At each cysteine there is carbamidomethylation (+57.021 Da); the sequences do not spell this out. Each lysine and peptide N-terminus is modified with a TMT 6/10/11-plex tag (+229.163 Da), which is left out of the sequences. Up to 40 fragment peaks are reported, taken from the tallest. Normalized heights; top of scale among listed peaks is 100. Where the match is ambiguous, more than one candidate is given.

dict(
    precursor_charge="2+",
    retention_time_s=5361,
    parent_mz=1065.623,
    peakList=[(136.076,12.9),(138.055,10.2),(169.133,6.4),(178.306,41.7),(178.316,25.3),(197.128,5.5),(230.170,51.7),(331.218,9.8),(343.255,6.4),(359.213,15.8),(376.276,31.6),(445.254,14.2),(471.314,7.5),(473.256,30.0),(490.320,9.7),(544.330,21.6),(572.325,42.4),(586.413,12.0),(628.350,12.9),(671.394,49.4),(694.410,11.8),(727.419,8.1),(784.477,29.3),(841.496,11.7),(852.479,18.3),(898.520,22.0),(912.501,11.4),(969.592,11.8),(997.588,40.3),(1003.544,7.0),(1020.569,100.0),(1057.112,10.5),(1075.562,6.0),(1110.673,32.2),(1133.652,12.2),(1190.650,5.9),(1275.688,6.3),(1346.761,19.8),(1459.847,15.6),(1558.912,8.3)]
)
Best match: ENVVLGGVIPAGTGFNK (very strong, 99%)
Mods: only the fixed ones
Chemical formula: C91[13C]8H162N22[15N]2O27
Calculated mass: 2129.2250 Da
Share of listed intensity explained: 76%
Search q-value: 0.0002
Neutral mass: 2129.231 Da
Residues whose order the peaks leave open: P10-A11, G12-T13, G14-F15
Ion assignments: 1020.57 y8; 230.17 whole tag; 671.39 b4; 572.33 b3; 997.59 b8; 1110.67 b9; 376.28 y1; 473.26 b2; 784.48 b5; 898.52 b7; 544.33 a3; 1346.76 y12; 852.48 y6; 359.21 b1; 1459.85 y13; 1133.65 y9; 969.59 a8; 694.41 y4; 841.50 b6; 1057.11 parent-NH3++; 331.22 a1; 490.32 y2; 1558.91 y14; 1003.54 y8-NH3

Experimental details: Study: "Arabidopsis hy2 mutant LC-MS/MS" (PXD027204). The sample originates from Arabidopsis thaliana. Protein digestion was performed with trypsin. Which instrument and fragmentation? Orbitrap Fusion Lumos and HCD.